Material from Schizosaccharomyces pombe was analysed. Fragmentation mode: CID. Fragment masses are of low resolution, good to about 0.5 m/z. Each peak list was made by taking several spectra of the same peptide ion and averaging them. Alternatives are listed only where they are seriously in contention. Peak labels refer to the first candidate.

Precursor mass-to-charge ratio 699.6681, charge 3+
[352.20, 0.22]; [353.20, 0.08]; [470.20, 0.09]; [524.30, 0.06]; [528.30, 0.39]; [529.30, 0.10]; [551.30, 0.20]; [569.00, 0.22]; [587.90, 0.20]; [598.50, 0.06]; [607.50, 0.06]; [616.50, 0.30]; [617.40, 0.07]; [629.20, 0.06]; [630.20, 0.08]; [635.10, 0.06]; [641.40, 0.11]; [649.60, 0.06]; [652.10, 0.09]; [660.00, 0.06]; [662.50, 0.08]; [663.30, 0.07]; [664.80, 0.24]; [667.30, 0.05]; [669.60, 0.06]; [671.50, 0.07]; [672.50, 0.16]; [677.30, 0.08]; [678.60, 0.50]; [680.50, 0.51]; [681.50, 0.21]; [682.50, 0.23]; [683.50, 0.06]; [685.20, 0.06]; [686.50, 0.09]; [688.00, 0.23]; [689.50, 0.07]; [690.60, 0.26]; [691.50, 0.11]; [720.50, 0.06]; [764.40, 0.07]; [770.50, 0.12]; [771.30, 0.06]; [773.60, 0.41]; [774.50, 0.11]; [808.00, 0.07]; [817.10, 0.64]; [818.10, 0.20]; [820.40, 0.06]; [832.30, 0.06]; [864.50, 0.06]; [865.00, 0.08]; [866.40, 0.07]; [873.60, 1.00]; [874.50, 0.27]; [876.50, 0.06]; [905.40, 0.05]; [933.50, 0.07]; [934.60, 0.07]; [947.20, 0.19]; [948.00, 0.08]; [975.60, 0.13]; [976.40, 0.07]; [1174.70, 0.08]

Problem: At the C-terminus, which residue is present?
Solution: Residue: lysine (K).

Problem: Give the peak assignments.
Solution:
528.30: y4
641.40: y5 +I
770.50: y6 +E
933.50: y7 +Y
1174.70: y10 +PGS
587.90: y10++
616.50: y11++ +G
652.10: y12++ +A
680.50: y13++ +G
773.60: y14++ +W
817.10: y15++ +S
873.60: y16++ +L
947.20: y17++ +F
975.60: y18++ +G
352.20: b3 +M[Oxidation]GF
866.40: b8
905.40: b9-H2O
529.30: y4 M+1

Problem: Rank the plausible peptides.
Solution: M[Oxidation]GFLSWGAGPGSYEIPFHK
Reliability: 0.99
Lower-ranked matches: none found